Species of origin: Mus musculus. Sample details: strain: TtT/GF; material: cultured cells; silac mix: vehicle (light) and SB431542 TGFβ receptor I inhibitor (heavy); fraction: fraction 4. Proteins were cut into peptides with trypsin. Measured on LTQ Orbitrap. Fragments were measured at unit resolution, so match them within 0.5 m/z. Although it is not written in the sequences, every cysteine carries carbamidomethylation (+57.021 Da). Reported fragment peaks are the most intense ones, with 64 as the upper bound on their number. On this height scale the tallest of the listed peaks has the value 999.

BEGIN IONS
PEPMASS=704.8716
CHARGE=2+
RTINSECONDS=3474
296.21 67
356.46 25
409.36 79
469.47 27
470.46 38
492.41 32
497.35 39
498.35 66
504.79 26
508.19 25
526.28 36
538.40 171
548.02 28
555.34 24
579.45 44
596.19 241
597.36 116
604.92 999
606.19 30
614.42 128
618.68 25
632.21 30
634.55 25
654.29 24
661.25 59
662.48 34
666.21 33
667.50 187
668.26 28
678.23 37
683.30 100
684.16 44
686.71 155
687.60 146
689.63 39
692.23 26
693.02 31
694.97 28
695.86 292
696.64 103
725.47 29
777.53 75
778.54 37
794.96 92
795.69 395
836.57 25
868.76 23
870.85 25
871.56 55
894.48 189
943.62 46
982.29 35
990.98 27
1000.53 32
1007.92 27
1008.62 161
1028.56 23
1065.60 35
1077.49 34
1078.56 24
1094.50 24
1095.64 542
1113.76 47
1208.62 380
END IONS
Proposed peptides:
  TVLSNVQEELDR[Label:13C(6)] (confidence 99%)
Modifications: a heavy SILAC label on R12
Molecular formula: C52[13C]6H99N17O23
Cleavages seen: 9 of 11
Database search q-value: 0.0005
Protein match: Cytoplasmic dynein 1 light intermediate chain 2 (Dync1li2, Q6PDL0)
Species: Mus musculus
Peak identities: y3 at 409.36; b5-H2O at 497.35; b5-NH3 at 498.35; y4 at 538.40; y10-H2O++ at 596.19; y10++ at 604.92; b6 at 614.42; y5 at 667.50; parent-H2O++ at 695.86; b7-NH3 at 725.47; y6-H2O at 777.53; y6 at 795.69; b8 at 871.56; y7 at 894.48; b9 at 1000.53; y8 at 1008.62; y9 at 1095.64; b10 at 1113.76; y10 at 1208.62